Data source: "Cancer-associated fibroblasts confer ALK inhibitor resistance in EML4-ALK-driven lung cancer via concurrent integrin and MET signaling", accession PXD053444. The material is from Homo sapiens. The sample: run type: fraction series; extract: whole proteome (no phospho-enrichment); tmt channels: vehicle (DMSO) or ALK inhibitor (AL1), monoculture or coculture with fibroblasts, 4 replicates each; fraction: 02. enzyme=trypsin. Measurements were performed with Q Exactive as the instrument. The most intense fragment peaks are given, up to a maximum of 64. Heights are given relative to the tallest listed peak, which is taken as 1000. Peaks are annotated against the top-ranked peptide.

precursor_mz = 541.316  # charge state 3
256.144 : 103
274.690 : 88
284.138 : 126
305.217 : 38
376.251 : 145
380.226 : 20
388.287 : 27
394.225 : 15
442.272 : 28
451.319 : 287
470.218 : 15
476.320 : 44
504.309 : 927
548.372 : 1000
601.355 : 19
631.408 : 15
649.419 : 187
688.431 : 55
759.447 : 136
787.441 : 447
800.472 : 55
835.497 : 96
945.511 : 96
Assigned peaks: 256.144 is int(PW-CO), 274.690 is y2++, 284.138 is int(PW), 376.251 is b1, 451.319 is y1, 470.218 is int(PWW), 504.309 is b2, 548.372 is y2, 631.408 is y3-H2O, 649.419 is y3, 759.447 is a4, 787.441 is b4, 835.497 is y4
Call: (tmtpro)-AQPWWTPK(tmtpro)
Reliability: 99%
Modifications: a TMTpro tag on the N-terminus and a TMTpro tag on K8; Molecular formula: C66[13C]14H118N14[15N]4O17; Monoisotopic mass: 1620.9273 Da; Cleavages seen: 6 of 7; Source protein: Aspartyl/asparaginyl beta-hydroxylase (ASPH, Q12797); Taxon: Homo sapiens; Precursor neutral mass: 1620.926 Da; Order not fixed by the main ion series: P3-W4